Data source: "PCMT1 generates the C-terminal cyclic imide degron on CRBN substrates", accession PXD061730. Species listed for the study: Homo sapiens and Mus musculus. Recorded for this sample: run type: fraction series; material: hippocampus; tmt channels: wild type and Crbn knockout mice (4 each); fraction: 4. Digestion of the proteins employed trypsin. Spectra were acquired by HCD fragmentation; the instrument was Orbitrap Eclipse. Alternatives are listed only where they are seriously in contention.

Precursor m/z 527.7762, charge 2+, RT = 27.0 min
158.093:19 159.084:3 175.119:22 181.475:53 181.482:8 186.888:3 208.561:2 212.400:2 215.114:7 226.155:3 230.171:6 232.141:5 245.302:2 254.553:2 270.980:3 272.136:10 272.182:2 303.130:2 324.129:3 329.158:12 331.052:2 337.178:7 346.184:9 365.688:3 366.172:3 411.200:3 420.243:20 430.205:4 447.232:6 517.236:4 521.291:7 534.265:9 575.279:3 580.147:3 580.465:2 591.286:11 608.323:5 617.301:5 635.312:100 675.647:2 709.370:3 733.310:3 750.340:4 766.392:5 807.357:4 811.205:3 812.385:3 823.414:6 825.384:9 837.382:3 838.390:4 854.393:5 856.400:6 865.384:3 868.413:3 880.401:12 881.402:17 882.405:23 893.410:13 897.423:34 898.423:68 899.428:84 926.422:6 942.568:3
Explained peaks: {"y(7)": 635.312, "y(1)": 175.119, "b(1)": 420.243, "y(1)-NH3": 158.093, "y(4)-NH3": 329.158, "y(3)-NH3": 272.136, "y(6)": 534.265, "y(4)": 346.184, "b(2)": 521.291, "y(2)-NH3": 215.114, "b(6)": 823.414, "y(5)": 447.232, "y(7)-H2O": 617.301, "b(3)": 608.323, "y(2)": 232.141, "b(5)": 766.392, "y(5)-NH3": 430.205, "y(6)-NH3": 517.236, "b(4)": 709.370, "int STGG": 303.130}
Proposed sequence: [TMTpro]-DTSTGGGR, probability 99%
Share of listed intensity explained: 37%; Bonds covered: 7 of 7; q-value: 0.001